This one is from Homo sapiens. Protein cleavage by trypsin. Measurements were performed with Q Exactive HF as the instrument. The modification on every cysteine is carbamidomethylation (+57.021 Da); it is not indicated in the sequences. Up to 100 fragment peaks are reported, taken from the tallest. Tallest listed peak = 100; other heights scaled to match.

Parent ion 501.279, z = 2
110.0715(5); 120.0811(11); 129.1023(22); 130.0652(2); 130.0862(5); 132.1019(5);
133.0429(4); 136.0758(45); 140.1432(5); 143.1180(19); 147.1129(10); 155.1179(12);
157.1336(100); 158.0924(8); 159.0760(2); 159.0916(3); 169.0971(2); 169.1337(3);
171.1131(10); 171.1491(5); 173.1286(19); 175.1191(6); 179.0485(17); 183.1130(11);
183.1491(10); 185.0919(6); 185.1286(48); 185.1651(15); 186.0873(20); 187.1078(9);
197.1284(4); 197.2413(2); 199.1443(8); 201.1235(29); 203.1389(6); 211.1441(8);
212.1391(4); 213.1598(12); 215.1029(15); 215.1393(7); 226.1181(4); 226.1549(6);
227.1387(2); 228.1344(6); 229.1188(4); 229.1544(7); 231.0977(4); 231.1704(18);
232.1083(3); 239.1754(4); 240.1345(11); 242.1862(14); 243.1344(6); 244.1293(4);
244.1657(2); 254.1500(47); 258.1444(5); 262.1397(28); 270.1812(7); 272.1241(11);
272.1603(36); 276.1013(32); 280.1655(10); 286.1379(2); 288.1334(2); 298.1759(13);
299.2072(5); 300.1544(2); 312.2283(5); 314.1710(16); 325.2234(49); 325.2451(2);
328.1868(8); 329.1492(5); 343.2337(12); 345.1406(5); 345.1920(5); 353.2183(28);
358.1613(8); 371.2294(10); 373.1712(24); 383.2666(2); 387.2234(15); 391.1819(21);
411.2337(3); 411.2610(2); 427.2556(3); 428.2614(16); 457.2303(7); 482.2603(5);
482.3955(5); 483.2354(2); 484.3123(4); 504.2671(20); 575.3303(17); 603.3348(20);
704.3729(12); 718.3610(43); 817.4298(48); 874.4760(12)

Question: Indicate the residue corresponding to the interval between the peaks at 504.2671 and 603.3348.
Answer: The step is 99.0677; valine (V) has residue mass 99.0684 and matches it.

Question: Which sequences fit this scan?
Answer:
* ALVDVIEDK, 95%

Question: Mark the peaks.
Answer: 157.1336 = a2, 185.1286 = b2, 817.4298 = y7, 718.3610 = y6, 262.1397 = y2, 373.1712 = y3-H2O, 129.1023 = y1-H2O, 391.1819 = y3, 603.3348 = y5, 504.2671 = y4, 314.1710 = int VDV, 147.1129 = y1, 328.1868 = int LVD, 358.1613 = int IED, 457.2303 = int DVIE, 130.0862 = y1-NH3, 244.1293 = y2-H2O, 427.2556 = int LVDV

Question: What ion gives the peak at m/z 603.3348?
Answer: What appears at m/z 603.3348 is y5, namely the last 5 residues (VIEDK), charge 1+.

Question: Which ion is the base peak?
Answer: The peak at m/z 157.1336 comes from a2, that is, the first 2 residues (AL), charge 1+, minus CO.